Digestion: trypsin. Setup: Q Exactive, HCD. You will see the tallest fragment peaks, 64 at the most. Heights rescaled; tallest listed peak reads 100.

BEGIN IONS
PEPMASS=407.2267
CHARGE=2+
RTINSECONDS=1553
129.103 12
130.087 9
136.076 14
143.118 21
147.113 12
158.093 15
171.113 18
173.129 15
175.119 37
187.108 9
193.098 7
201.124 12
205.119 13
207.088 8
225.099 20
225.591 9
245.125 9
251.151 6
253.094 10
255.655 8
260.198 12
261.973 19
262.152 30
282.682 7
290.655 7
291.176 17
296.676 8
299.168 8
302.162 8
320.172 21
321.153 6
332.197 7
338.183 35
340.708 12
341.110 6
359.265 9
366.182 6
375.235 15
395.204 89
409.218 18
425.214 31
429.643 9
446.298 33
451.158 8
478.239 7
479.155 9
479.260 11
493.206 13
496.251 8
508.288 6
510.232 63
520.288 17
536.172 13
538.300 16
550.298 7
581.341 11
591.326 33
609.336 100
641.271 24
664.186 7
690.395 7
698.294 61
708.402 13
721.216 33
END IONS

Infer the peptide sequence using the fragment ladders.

The precursor's neutral mass is 812.439 Da, given m/z 407.2267 and charge 2+.

From the N-terminus, the b series, with one proton (1.007) as its origin:
b2 201.124: +200.117 = a gap that may be L/I + S, or T + V (this step gives no order)
b3 338.183: +137.059 = H
b4 425.214: +87.031 = S
b5 538.300: +113.086 = L/I
b6 609.336: +71.036 = A
b7 708.402: +99.066 = V
From the final b ion to the whole peptide (MH+ minus water): 87.03 = S

So far the sequence reads {200.117}HSLAVS, with masses in place of the unread parts. Read L as L or I.

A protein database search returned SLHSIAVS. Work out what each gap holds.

SL weighs 200.116, for the gap of 200.117.
Whole peptide: calculated 812.439 Da, measured 812.439.

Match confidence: 99%
Fragment ions: 173.13 a2; 187.11 y2-H2O; 201.12 b2; 205.12 y2; 320.17 b3-H2O; 338.18 b3; 409.22 internal HSIA; 425.21 b4; 520.29 b5-H2O; 538.30 b5; 581.34 a6; 591.33 b6-H2O; 609.34 b6; 690.40 b7-H2O; 708.40 b7